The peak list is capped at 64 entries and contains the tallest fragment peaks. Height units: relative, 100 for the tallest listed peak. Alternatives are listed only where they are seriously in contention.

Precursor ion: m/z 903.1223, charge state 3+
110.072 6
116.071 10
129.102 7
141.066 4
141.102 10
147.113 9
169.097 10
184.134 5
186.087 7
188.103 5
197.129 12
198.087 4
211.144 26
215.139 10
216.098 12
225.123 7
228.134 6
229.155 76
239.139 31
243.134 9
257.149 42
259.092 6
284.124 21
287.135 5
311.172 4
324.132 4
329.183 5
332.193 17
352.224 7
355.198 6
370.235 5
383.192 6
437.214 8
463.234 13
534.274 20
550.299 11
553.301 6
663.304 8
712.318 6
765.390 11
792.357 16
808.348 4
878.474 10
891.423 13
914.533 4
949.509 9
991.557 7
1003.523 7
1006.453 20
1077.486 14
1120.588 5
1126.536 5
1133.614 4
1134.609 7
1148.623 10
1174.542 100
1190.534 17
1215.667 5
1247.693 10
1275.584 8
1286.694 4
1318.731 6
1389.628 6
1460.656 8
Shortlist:
1. E(me)LLNTLADHLLANTPADVEEAMGQK [0.85]
PTMs: methylation on E1
Monoisotopic mass: 2706.3534 Da
Precursor mass error: -3.1 ppm
Cleavages seen: 16 of 24
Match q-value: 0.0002
Protein: Elongation factor Ts (tsf, P80700)
Position in protein: 90-114
Taxon: Bacillus subtilis
Observed mass: 2706.345 Da
Matched peaks:
m/z 110.072: immonium H
m/z 116.071: a1
m/z 129.102: y1-H2O
m/z 141.102: int. PA-CO
m/z 147.113: y1
m/z 169.097: int. PA
m/z 186.087: int. AN
m/z 188.103: int. NT-CO
m/z 197.129: int. TL-H2O
m/z 198.087: int. NT-H2O
m/z 215.139: int. TL
m/z 216.098: int. NT
m/z 228.134: int. LN
m/z 229.155: a2
m/z 239.139: b2-H2O
m/z 257.149: b2
m/z 259.092: int. EE
m/z 284.124: int. PAD
m/z 287.135: int. ANT
m/z 311.172: int. LNT-H2O
m/z 324.132: int. ADH
m/z 329.183: int. LNT
m/z 332.193: y3
m/z 352.224: b3-H2O
m/z 370.235: b3
m/z 383.192: int. PADV
m/z 437.214: y8-H2O²⁺
m/z 463.234: y4
m/z 534.274: y5
m/z 663.304: y6
m/z 792.357: y7
m/z 891.423: y8
m/z 949.509: b18-H2O²⁺
m/z 1003.523: b9-H2O
m/z 1006.453: y9
m/z 1077.486: y10
m/z 1134.609: b10
m/z 1174.542: y11
m/z 1247.693: b11
m/z 1275.584: y12
m/z 1318.731: b12
m/z 1389.628: y13
m/z 1460.656: y14

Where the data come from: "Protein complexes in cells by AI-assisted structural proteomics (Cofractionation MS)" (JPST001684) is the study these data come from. The sample analysed here came from Bacillus subtilis subsp. subtilis str. 168. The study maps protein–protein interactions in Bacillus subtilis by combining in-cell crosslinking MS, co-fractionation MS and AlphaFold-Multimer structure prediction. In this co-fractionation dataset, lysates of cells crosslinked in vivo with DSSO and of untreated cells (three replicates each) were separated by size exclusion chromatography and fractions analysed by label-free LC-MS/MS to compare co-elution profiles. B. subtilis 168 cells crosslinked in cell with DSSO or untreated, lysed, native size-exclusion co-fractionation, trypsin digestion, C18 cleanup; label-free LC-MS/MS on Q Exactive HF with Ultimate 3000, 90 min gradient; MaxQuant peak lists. Sample details: strain: 168. Digestion was done with trypsin.